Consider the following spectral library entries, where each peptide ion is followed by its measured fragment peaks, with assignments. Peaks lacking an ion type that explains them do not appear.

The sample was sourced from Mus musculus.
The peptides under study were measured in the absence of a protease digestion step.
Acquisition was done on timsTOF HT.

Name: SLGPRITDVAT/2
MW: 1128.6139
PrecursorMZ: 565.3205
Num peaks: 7
420.733 12 b8++
556.311 58 precursor-H2O++
840.458 100 b8
872.482 8 y8
929.508 14 y9
939.528 80 b9
1010.564 27 b10
Conf.: almost certain